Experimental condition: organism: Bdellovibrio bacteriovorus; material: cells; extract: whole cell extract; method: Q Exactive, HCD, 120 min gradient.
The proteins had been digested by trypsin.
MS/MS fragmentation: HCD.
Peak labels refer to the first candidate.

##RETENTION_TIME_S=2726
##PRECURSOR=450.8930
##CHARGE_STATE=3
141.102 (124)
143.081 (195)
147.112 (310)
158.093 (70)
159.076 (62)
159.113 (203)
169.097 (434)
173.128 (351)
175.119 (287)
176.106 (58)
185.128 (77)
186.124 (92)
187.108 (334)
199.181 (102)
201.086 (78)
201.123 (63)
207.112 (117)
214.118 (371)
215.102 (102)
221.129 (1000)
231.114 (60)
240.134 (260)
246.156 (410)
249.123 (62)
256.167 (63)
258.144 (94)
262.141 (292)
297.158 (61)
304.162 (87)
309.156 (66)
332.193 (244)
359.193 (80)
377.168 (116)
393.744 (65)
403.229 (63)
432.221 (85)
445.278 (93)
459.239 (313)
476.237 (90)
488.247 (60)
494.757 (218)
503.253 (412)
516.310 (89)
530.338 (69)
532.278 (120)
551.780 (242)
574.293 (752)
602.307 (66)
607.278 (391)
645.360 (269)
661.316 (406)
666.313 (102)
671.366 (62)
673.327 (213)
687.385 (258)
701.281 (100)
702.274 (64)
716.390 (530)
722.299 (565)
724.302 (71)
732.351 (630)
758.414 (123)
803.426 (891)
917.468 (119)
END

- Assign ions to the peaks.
  y1 (175.119), y2 (304.162), y3 (403.229), y4 (532.278), y5 (661.316), y6 (732.351), y7 (917.468), y7²⁺ (459.239), y8²⁺ (494.757), y9²⁺ (551.780), b2 (249.123), y1-NH3 (158.093), b2-H2O (231.114), b6-NH3 (673.327), a2 (221.129)

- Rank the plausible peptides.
  TFNAK[+57.0215]AEEVER
Confidence: 0.90

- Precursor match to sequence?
  Theory gives m/z 450.8931; the error is then -0.3 ppm.

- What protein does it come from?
  Large ribosomal subunit protein uL13 (rplM, Q6MQH5, Bdellovibrio bacteriovorus), residues 3 to 13.

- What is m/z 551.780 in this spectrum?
  It is y9²⁺ at m/z 551.780: the last 9 residues (NAKAEEVER), charge 2+.